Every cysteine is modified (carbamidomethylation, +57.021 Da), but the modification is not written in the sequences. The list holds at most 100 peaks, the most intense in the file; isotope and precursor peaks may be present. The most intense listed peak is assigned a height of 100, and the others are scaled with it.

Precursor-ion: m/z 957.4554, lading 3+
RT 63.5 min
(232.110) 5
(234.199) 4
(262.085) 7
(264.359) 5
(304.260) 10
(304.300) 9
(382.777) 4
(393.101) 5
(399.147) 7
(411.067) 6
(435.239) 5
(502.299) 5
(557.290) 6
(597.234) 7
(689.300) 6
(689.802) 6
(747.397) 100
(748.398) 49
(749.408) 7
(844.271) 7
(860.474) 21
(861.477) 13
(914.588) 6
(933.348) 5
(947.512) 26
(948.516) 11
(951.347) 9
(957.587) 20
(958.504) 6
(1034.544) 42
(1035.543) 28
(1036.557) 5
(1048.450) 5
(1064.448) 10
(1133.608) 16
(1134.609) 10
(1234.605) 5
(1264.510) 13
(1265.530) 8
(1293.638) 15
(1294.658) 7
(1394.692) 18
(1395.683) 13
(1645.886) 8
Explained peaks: y7+ (747.397), y8+ +L (860.474), y9+ +S (947.512), y10+ +S (1034.544), y11+ +V (1133.608), y12+ +C (1293.638), y13+ +T (1394.692), b9+ (951.347), b10+ +L (1064.448), b12+ +EA (1264.510), b4-H2O+ (399.147), b9-H2O+ (933.348), internal TC (262.085), y7+ isotope (748.398), y7+ 2nd isotope (749.408), y8+ isotope (861.477), y9+ isotope (948.516), y10+ isotope (1035.543), y11+ isotope (1134.609), y13+ isotope (1395.683)
Plausible peptides:
#1 ESEACMTAALEALVTCVSSLPSSSTIR (high)
PTMs: only the fixed ones; Monoisotopic mass: 2869.3507 Da; Error: -2.2 ppm; Backbone bonds with an ion: 10 of 26; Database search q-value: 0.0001; Organism: Toxoplasma gondii; Neutral mass: 2869.344 Da; Order not shown by the fragments: E1-A9, E11-A12, L13-V14, P21-R27

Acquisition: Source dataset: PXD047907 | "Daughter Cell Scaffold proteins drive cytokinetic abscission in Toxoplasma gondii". The sample originates from Toxoplasma gondii GT1. Recorded for this sample: material: tachyzoites. Enzyme: trypsin. The mass spectrometer used for acquisition was Q Exactive.